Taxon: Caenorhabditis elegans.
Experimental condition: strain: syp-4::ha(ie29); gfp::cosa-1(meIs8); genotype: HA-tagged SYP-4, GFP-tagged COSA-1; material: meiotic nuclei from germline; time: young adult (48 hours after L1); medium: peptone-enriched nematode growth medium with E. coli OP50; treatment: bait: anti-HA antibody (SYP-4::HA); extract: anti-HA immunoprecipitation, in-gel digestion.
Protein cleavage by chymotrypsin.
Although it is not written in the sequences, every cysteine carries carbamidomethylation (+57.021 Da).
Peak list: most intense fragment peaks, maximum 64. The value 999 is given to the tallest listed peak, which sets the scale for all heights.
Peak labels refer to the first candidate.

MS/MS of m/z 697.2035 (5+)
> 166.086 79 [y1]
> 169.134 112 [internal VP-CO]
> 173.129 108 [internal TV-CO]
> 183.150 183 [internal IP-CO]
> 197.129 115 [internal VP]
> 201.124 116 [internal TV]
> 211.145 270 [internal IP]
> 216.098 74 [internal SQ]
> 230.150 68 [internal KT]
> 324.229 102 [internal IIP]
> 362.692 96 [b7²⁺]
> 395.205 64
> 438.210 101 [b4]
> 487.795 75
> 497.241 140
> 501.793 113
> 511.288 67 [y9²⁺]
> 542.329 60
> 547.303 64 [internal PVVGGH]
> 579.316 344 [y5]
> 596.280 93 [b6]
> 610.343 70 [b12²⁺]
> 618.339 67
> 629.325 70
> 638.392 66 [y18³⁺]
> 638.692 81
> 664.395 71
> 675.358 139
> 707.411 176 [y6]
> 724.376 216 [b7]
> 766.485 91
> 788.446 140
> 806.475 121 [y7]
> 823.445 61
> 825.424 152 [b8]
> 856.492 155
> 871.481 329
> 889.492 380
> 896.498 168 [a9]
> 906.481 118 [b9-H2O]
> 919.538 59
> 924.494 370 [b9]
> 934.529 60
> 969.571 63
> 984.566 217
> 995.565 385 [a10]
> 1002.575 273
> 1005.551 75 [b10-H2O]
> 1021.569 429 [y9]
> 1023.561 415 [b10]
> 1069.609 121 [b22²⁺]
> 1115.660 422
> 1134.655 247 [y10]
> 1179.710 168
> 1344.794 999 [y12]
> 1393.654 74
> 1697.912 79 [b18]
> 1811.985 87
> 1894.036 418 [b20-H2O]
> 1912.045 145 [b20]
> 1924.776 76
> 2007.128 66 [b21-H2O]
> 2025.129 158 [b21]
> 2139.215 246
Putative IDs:
#1 KGHDASKTVVPVVGGHAGITIIPLLSQVKPSTKF	high
Modifications: none
Calculated mass: 3480.9821 Da
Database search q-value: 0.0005
From protein: Malate dehydrogenase, mitochondrial (mdh-2, O02640)
Location: 189-222
Species: Caenorhabditis elegans